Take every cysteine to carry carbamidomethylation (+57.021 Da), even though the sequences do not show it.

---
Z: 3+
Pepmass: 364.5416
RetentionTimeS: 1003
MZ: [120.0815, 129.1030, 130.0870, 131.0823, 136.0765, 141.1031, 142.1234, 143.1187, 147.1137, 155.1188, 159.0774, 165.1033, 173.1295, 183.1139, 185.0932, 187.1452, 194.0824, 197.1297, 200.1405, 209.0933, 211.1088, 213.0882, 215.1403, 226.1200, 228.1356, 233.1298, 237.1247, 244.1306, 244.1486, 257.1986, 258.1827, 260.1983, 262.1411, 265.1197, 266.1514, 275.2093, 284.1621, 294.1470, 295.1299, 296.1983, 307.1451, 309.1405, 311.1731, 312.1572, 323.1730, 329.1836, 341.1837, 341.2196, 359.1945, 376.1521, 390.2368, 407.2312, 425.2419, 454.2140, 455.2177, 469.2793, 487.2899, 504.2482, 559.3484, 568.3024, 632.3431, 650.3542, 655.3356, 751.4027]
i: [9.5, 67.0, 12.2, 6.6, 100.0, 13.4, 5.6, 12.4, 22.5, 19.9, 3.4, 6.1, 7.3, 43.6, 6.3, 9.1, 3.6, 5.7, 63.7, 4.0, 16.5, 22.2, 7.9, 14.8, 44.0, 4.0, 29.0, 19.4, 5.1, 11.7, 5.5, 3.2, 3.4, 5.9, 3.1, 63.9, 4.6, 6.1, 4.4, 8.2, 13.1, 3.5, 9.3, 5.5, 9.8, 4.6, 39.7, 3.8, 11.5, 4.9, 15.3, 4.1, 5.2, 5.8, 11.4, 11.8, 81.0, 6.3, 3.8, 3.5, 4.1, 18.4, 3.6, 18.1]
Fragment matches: 147.11 is y1 | 275.21 is y2 | 390.24 is y3 | 487.29 is y4 | 244.15 is y4 2+ | 650.35 is y5 | 751.40 is y6 | 228.14 is b2 | 341.22 is b3 | 129.10 is y1-H2O | 130.09 is y1-NH3 | 257.20 is y2-H2O | 258.18 is y2-NH3 | 469.28 is y4-H2O | 632.34 is y5-H2O | 211.11 is b2-NH3 | 425.24 is b4-NH3 | 200.14 is a2 | 185.09 is int(PD-CO) | 187.15 is int(IT-CO) | 197.13 is int(IT-H2O) | 213.09 is int(PD) | 215.14 is int(IT) | 237.12 is int(TY-CO) | 244.13 is int(DK) | 265.12 is int(TY) | 311.17 is int(NIT-H2O) | 329.18 is int(NIT) | 341.18 is int(PDK) | 376.15 is int(YPD) | 504.25 is int(YPDK) | 136.08 is immonium Y
Call: LNITYPDKK
Reliability: 0.99
Modified residues: none
Calculated mass: 1090.6023 Da
Precursor mass error: +0.6 ppm
Bonds covered: 7 of 8
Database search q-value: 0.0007
Protein match: MoxR-like ATPase in aerotolerance operon (KsCSTR_19160, Q1Q2G9)
Taxon: Kuenenia stuttgartiensis
Measured neutral mass: 1090.603 Da

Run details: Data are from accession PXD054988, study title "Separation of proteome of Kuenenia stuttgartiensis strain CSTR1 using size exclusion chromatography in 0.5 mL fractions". Species sampled: Candidatus Kuenenia stuttgartensis. Sample details: run type: fraction series; strain: CSTR1; material: cell extract; extract: size exclusion fraction F18 (0.5 mL); fraction: F18. The proteins underwent trypsin digestion. Fragment spectra were generated by HCD and measured on Orbitrap Fusion.